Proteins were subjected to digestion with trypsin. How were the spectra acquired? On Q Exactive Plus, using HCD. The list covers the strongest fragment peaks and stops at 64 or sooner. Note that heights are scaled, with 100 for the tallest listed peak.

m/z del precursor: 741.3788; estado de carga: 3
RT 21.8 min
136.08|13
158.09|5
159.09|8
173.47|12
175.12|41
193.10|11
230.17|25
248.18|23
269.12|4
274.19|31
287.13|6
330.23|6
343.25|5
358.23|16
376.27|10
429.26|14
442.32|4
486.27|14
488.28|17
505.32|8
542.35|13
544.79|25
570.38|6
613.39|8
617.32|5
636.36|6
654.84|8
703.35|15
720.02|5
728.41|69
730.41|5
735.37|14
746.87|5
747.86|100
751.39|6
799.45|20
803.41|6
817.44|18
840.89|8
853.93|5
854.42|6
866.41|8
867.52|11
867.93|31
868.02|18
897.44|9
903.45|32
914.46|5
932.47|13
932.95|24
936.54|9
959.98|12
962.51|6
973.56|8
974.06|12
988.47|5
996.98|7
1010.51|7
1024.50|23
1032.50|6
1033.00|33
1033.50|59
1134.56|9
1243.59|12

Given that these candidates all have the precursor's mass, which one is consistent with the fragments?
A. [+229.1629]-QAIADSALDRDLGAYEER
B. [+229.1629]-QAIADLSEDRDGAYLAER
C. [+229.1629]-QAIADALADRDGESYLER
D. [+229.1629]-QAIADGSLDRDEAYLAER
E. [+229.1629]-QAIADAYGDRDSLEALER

The peptide is [+229.1629]-QAIADAYGDRDSLEALER (E).

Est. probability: 99%
Marked peaks: 747.86 (y13++) | 728.41 (b5+) | 175.12 (y1+) | 903.45 (b15++) | 867.93 (b14++) | 230.17 (whole tag) | 544.79 (y9++) | 932.95 (y17++) | 1024.50 (b17++) | 799.45 (b6+) | 817.44 (y7+) | 488.28 (y4+) | 358.23 (b1+) | 703.35 (b11++) | 735.37 (parent-H2O+++) | 429.26 (b2+) | 136.08 (immonium Y) | 542.35 (b3+) | 932.47 (y8+) | 959.98 (b16++) | 1243.59 (y11-NH3+) | 1134.56 (b9+) | 897.44 (y16++) | 613.39 (b4+) | 840.89 (y15++) | 803.41 (b13++) | 287.13 (y2-NH3+) | 962.51 (b7+) | 330.23 (a1+) | 617.32 (y5+) | 914.46 (y8-H2O+) | 730.41 (y6+) | 746.87 (b12++) | 158.09 (y1-NH3+)